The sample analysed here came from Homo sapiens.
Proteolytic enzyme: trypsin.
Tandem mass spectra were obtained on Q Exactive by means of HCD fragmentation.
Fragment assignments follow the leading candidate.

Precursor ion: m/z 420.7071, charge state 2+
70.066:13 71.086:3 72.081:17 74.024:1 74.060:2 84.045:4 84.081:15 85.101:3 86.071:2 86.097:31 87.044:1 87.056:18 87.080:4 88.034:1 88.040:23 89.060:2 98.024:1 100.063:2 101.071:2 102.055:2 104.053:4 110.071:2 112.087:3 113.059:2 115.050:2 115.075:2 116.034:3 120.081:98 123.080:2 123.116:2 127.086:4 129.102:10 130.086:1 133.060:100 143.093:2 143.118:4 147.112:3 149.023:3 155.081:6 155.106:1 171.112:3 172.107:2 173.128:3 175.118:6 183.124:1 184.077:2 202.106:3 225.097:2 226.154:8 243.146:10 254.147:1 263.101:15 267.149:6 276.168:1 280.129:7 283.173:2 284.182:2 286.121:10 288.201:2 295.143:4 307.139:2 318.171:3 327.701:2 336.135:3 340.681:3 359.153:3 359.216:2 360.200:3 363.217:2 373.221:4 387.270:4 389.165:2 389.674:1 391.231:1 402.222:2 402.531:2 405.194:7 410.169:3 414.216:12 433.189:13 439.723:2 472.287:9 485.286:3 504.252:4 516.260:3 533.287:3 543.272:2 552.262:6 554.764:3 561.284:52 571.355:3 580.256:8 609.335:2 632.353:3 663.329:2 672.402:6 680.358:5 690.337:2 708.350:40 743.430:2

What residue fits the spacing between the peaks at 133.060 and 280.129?
The gap comes to 147.069. The residue that fits is phenylalanine (F), residue mass 147.068.

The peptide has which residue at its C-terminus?
N, that is, asparagine.

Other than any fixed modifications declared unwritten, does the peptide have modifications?
No modification to report.

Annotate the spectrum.
y1 +N 133.060
y2 +F 280.129
b2 +KP 226.154
b3 +G 283.173
b4 +M 414.216
b5 +F 561.284
b6 +F 708.350
y1-18 115.050
y1-17 116.034
y2-17 263.101
y3-17 410.169
b5-18 543.272
b6-18 690.337
a5 533.287
a6 680.358
int PG-28 127.086
int PG 155.081
int FF-28 267.149
int PGM 286.121
int FF 295.143
int GMF 336.135
int PGMF 433.189
int PGMFF 580.256
immonium P 70.066
immonium K-17 84.081
immonium N 87.056
immonium M 104.053
immonium F 120.081

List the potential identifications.
KPGMFFN
Estimated probability: 0.90